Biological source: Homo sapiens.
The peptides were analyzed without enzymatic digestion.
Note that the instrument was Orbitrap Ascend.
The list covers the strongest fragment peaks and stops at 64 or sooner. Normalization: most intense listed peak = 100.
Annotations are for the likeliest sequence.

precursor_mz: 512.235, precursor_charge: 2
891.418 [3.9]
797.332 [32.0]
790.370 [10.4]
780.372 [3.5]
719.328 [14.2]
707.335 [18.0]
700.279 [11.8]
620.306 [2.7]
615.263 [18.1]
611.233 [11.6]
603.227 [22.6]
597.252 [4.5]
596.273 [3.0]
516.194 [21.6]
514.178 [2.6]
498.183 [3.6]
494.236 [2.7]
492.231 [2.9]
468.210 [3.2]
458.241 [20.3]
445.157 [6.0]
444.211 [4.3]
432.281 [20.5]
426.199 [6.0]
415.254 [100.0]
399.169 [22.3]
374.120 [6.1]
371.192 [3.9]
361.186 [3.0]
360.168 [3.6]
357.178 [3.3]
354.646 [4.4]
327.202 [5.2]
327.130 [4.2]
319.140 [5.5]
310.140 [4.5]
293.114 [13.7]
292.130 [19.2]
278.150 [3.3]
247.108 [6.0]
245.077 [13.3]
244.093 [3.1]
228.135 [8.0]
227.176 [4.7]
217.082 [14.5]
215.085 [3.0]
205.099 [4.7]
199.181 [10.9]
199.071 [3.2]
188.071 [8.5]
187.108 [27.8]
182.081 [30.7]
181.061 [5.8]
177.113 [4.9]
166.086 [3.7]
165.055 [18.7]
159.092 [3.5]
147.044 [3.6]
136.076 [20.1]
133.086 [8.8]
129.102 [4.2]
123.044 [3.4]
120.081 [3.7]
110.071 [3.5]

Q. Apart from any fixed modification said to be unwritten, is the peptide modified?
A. No, none.

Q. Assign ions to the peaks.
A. 182.081 -> y1, 516.194 -> b5, 136.076 -> imm. Y, 292.130 -> y2-18, 615.263 -> b6, 217.082 -> a2, 293.114 -> y2-17, 245.077 -> b2, 374.120 -> b3, 445.157 -> b4, 327.202 -> internal-VVQ, 310.140 -> y2, 597.252 -> b6-18, 371.192 -> internal-EAAV, 891.418 -> y8-17, 498.183 -> b5-18

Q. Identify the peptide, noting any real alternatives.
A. DEEAAVVQY - near certain, 99%

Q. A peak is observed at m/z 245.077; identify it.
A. The identity of the m/z 245.077 peak is b2: the first 2 residues (DE), charge 1+.

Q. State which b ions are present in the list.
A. b2, b3, b4, b5 and b6.